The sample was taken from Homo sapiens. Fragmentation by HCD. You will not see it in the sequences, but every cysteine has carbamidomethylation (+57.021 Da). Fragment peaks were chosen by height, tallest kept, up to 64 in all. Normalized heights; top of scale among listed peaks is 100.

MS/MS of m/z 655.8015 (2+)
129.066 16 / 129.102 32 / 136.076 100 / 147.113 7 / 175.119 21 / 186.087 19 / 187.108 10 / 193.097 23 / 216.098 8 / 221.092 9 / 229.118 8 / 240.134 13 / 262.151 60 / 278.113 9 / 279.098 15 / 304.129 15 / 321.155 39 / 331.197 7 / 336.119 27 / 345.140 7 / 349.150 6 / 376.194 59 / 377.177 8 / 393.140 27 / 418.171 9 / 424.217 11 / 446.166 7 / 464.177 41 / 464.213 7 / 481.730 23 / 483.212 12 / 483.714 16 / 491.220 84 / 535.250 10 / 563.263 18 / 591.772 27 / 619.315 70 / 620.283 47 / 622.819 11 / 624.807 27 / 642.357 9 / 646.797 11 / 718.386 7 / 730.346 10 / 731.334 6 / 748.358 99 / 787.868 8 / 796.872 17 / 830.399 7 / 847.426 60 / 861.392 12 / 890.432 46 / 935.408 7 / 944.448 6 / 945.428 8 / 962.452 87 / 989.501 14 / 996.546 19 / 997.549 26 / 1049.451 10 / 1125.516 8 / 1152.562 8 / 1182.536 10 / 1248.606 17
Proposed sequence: AGGYDVEKN[Deamidated]NSR (confidence 0.55); else AGGYDVEKNN[Deamidated]SR (confidence 0.45)
The doubt is over which residue is modified.
Protein: Histone H1.5 (H1-5, P16401); Residues: 71-82; Measured neutral mass: 1309.588 Da
Ions assigned under the best match:
175.119  y1
262.151  y2
376.194  y3
491.220  y4
619.315  y5
748.358  y6
847.426  y7
424.217  y7++
962.452  y8
481.730  y8++
1125.516  y9
563.263  y9++
1182.536  y10
591.772  y10++
620.283  y11++
129.066  b2
186.087  b3
349.150  b4
464.177  b5
935.408  b9
1049.451  b10
730.346  y6-H2O
731.334  y6-NH3
830.399  y7-NH3
944.448  y8-H2O
945.428  y8-NH3
446.166  b5-H2O
321.155  a4
646.797  p-H2O++
193.097  int GY-CO
221.092  int GY
229.118  int VE
278.113  int GGY
279.098  int YD
336.119  int GYD
393.140  int GGYD
136.076  immonium Y